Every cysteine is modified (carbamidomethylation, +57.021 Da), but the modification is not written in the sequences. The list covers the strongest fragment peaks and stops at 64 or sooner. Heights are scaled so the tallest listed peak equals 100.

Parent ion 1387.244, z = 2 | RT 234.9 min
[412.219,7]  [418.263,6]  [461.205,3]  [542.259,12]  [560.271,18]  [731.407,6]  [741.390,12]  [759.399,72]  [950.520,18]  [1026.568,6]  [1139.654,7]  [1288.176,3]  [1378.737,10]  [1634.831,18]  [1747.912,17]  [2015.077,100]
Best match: KAPDFTVPAVLGNGEIVDSFNLASAIK
Chance of being right: 60%
Peak assignments:
[412.219,7][b4]  [418.263,6][y4]  [461.205,3][?]  [542.259,12][b5-17]  [560.271,18][int. PDFTV]  [731.407,6][a7]  [741.390,12][b7-18]  [759.399,72][b7]  [950.520,18][y9]  [1026.568,6][b10]  [1139.654,7][b11]  [1288.176,3][?]  [1378.737,10][p-17^2+]  [1634.831,18][y16]  [1747.912,17][y17]  [2015.077,100][y20]

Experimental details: The sample was taken from Pseudomonas putida KT2440. Sample conditions: strain: PaW85 (KT2440 isogenic); material: whole cells; genotype: rluA deletion; medium: M9 glucose + casamino acids; time: mid-log phase. Digestion was done with trypsin. MS used: LTQ Orbitrap XL.